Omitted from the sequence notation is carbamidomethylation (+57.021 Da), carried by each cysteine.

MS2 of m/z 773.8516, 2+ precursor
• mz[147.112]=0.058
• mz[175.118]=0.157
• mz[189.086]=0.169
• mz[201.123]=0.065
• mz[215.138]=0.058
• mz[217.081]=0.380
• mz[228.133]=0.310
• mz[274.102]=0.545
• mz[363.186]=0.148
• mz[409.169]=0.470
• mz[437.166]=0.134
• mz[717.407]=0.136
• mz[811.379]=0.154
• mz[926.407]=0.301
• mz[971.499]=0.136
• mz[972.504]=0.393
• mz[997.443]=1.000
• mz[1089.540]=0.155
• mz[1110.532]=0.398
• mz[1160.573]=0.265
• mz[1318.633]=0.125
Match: SEGYIADYTVDDAK
Confidence: near certain, 99%
Also possible: none close
Molecular formula: C67H99N15O27 | Theoretical neutral mass: 1545.6835 Da | Mass error: +3.3 ppm | Share of listed intensity explained: 66% | Cleavages seen: 7 of 13 | Stretches of unproven order: S1-E2, Y8-A13
Explained peaks:
• mz[147.112]=0.058 y1
• mz[175.118]=0.157 none
• mz[189.086]=0.169 a2
• mz[201.123]=0.065 y2-NH3
• mz[215.138]=0.058 none
• mz[217.081]=0.380 b2
• mz[228.133]=0.310 none
• mz[274.102]=0.545 b3
• mz[363.186]=0.148 none
• mz[409.169]=0.470 a4
• mz[437.166]=0.134 b4
• mz[717.407]=0.136 none
• mz[811.379]=0.154 y7
• mz[926.407]=0.301 y8
• mz[971.499]=0.136 none
• mz[972.504]=0.393 none
• mz[997.443]=1.000 y9
• mz[1089.540]=0.155 none
• mz[1110.532]=0.398 y10
• mz[1160.573]=0.265 none
• mz[1318.633]=0.125 none

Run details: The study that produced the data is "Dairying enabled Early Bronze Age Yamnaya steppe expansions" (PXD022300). Sample conditions: organism: Homo sapiens; material: dental calculus (ancient). Proteolytic enzyme: trypsin. Mass spectrometer: Q Exactive HF.